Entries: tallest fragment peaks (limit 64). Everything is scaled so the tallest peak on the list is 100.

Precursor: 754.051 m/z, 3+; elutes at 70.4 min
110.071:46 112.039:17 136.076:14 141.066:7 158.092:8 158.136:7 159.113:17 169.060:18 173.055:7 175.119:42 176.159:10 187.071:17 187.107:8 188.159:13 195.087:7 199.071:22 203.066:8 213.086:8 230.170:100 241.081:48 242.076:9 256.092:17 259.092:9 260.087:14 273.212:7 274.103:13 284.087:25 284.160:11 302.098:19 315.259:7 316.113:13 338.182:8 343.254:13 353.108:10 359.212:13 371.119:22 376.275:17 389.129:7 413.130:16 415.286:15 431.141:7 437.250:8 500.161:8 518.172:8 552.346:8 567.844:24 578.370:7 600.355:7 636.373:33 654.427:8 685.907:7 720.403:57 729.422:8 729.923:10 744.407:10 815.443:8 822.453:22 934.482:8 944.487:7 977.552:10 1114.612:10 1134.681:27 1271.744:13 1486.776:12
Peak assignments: 175.119 y1 +R, 338.182 y2 +Y, 437.250 y3 +V, 720.403 y6 +PSV, 1134.681 y8 +GK(tmt), 567.844 y8++, 1271.744 y9 +H, 636.373 y9++, 685.907 y10++ +V, 729.422 y11++ +S, 822.453 y13++ +GE, 259.092 b2 +(ac)-SE, 316.113 b3 +G, 431.141 b4 +D, 518.172 b5 +S, 158.092 y1-NH3, 241.081 b2-H2O, 413.130 b4-H2O, 500.161 b5-H2O, 159.113 int. SV-CO, 169.060 int. EG-H2O, 173.055 int. GD, 187.071 int. EG, 187.107 int. SV, 195.087 int. HG, 203.066 int. DS, 242.076 int. GDS-H2O, 256.092 int. GES-H2O, 260.087 int. GDS, 274.103 int. GES, 284.087 int. EGD-H2O, 284.160 int. PSV, 302.098 int. EGD, 389.129 int. EGDS, 415.286 int. GK(tmt), 552.346 int. HGK(tmt), 110.071 imm. H, 136.076 imm. Y, 230.170 intact tag, 729.923 y11++ isotope
First choice: (ac)-SEGDSVGESVHGK(tmt)PSVVYR 0.99
Modified residues: acetylation on the N-terminus and a TMT 6/10/11-plex tag on K13; Chemical formula: C94[13C]4H155N26[15N]O34; Theoretical neutral mass: 2259.1334 Da; Intensity explained: 74%; Taxon: Homo sapiens; Precursor neutral mass: 2259.131 Da; Residues the ladder does not order: S1-E2, G7-E8, G12-K13, P14-V16

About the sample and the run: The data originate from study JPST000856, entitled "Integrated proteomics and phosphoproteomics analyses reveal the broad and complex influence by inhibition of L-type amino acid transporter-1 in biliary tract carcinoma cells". Species of origin: Homo sapiens. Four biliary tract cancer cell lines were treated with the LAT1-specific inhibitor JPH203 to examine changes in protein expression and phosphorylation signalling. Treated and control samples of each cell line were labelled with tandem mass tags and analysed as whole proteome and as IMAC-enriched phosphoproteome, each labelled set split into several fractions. Experimental condition: strain: KKU-213; material: biliary tract cancer cells; extract: whole proteome. Digested with trypsin. The data come from Q Exactive.